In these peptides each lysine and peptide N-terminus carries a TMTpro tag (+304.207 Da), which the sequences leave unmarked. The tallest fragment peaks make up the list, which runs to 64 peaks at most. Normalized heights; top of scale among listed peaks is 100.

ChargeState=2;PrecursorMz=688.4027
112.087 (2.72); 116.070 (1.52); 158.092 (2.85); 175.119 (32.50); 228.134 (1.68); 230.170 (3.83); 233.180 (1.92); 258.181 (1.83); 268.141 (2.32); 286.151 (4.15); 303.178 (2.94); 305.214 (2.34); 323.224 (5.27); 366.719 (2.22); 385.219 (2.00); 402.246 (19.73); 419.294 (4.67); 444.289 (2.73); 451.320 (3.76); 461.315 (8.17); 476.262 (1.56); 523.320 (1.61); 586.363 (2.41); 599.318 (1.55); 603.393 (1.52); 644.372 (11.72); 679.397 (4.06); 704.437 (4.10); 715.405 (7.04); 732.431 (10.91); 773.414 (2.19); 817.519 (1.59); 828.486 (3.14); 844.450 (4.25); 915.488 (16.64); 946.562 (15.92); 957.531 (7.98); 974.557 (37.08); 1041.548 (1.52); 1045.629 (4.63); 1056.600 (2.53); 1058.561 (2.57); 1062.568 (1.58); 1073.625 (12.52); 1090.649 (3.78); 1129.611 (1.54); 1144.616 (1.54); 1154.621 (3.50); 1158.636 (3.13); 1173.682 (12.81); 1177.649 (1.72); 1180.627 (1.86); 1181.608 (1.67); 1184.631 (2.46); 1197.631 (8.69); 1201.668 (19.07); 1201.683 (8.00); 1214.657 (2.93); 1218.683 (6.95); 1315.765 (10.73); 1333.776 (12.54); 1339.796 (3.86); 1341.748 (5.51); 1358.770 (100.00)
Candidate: RAAELEVQR (99%)
Elemental formula: C52[13C]7H103N17[15N]2O18 | Calculated mass: 1374.7904 Da | Mass error: +0.3 ppm | Intensity explained: 52% | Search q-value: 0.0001 | Protein match: Periplakin (Ppl, Q9R269) | Taxon: Mus musculus | Neutral mass: 1374.791 Da | Stretches of unproven order: L5-E6
Annotated peaks:
112.087	immonium R-NH3
158.092	y1-NH3+
175.119	y1+
228.134	int(VQ)
286.151	y2-NH3+
303.178	y2+
305.214	cleaved tag
366.719	b4++
385.219	y3-NH3+
402.246	y3+
461.315	b1+
586.363	b3-NH3+
603.393	b3+
644.372	y5+
679.397	precursor-H2O++
704.437	a4+
715.405	b4-NH3+
732.431	b4+
773.414	y6+
828.486	b5-NH3+
844.450	y7+
915.488	y8+
946.562	a6+
957.531	b6-NH3+
974.557	b6+
1045.629	a7+
1056.600	b7-NH3+
1073.625	b7+
1173.682	a8+
1201.683	b8+

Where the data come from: The sample material stems from Mus musculus. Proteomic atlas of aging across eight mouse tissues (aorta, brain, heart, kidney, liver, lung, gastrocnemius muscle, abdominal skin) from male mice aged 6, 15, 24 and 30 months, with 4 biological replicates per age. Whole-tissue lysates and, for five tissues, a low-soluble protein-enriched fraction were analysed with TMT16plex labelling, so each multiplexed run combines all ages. Conditions of this sample: strain: C57BL/6J; genotype: wild type; mixed in run: ages 6, 15, 24 and 30 months. The peptides come from proteins digested with trypsin. The mass spectrometer was Orbitrap Fusion Lumos.